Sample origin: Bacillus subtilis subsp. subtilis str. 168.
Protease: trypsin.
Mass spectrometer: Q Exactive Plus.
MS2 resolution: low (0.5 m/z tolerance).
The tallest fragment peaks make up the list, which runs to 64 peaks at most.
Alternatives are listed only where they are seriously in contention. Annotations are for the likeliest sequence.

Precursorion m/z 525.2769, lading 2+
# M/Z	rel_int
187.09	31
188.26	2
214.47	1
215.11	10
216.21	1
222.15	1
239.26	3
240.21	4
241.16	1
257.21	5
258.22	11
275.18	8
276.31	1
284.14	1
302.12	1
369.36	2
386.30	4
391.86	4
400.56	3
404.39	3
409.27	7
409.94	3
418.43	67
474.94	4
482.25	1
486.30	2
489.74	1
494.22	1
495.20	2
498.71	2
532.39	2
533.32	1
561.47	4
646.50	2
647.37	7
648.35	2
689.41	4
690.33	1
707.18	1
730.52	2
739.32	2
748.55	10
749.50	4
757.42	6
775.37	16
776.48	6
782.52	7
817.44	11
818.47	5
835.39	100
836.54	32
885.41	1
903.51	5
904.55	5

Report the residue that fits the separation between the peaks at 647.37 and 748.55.
The residue matching the gap of 101.18 is threonine (T), residue mass 101.05.

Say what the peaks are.
m/z 275.18: y2 +QK
m/z 647.37: y5 +DKE
m/z 748.55: y6 +T
m/z 835.39: y7 +S
m/z 418.43: y7++
m/z 474.94: y8++ +I
m/z 215.11: b2 +TI
m/z 646.50: b6
m/z 775.37: b7 +E
m/z 903.51: b8 +Q
m/z 257.21: y2-H2O
m/z 817.44: y7-H2O
m/z 757.42: b7-H2O
m/z 187.09: a2
m/z 648.35: y5 13C
m/z 749.50: y6 13C
m/z 776.48: b7 13C
m/z 836.54: y7 13C

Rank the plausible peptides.
1. TISTDKEQK	secure

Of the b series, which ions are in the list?
b2, b6, b7 and b8.